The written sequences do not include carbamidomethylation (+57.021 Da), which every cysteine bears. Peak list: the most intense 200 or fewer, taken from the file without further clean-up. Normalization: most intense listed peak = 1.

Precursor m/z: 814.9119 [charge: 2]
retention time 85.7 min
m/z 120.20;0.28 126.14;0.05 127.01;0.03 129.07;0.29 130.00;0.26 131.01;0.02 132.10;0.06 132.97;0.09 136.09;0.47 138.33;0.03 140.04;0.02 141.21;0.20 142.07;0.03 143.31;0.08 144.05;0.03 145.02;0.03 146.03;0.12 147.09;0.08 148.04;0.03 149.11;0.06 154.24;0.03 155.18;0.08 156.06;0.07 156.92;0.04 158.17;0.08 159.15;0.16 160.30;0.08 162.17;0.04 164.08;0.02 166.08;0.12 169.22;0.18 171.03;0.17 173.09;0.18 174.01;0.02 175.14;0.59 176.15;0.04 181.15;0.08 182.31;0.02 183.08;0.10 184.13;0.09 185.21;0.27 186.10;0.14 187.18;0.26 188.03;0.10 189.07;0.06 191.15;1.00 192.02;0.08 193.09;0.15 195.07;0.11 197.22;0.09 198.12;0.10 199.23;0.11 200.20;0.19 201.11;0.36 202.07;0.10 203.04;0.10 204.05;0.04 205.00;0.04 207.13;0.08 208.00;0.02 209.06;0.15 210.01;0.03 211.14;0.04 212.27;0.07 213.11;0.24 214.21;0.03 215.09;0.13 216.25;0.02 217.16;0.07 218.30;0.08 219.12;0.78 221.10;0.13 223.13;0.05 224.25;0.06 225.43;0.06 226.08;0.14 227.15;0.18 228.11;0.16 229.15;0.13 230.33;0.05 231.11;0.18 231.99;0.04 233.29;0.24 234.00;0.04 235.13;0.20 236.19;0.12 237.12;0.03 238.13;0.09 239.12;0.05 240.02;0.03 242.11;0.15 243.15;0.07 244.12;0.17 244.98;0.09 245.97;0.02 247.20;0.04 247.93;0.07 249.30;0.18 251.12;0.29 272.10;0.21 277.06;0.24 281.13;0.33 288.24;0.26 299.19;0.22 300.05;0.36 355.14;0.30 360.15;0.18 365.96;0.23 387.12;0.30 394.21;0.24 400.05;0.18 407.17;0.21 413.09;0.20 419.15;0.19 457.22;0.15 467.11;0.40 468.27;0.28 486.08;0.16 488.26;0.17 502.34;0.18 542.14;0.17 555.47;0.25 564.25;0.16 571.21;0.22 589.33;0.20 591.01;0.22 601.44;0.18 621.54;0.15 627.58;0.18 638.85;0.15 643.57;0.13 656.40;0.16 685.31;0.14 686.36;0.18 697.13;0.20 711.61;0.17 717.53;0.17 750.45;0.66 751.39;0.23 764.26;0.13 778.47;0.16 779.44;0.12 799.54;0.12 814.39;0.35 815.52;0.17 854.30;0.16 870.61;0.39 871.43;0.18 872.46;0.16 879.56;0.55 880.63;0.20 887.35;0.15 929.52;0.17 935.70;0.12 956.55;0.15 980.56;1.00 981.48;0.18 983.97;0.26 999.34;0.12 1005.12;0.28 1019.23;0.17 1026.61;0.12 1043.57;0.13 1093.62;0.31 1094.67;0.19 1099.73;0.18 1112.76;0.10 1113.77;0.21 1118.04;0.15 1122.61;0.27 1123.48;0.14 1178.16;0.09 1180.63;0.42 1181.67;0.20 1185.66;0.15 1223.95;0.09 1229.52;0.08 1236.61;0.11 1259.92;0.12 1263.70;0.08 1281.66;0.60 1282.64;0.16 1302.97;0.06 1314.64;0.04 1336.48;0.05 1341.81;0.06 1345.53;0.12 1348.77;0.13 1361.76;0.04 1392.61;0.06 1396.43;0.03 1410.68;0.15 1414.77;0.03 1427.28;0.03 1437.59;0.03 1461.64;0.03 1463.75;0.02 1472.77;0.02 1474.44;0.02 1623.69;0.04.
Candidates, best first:
- AFETSLTEGLLYER (prob. 99%)
Modified residues: none | Theoretical neutral mass: 1627.8094 Da | Matched intensity: 29% | Bonds covered: 9 of 13 | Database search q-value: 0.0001 | Precursor neutral mass: 1627.809 Da | Residues the ladder does not order: A1-F2, G9-L11, Y12-E13
Fragment assignments: 175.14 (y1+) | 467.11 (y3+) | 750.45 (y6+) | 879.56 (y7+) | 980.56 (y8+) | 1093.62 (y9+) | 1180.63 (y10+) | 591.01 (y10++) | 1281.66 (y11+) | 1410.68 (y12+) | 219.12 (b2+) | 158.17 (y1-NH3+) | 1263.70 (y11-H2O+) | 201.11 (b2-H2O+) | 191.15 (a2+) | 120.20 (F immonium) | 136.09 (Y immonium) | 751.39 (y6+ iso1) | 880.63 (y7+ iso1) | 981.48 (y8+ iso1) | 1094.67 (y9+ iso1) | 1181.67 (y10+ iso1) | 1282.64 (y11+ iso1)

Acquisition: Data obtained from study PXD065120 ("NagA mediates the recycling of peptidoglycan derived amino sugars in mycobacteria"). organism=Mycolicibacterium smegmatis. Sample details: material: whole cells; medium: Middlebrook 7H9; time: mid-exponential phase (OD600 0.8); genotype: nagA deletion mutant. Digest: trypsin. MS used: Orbitrap Fusion. Fragment m/z values are accurate only to about 0.5.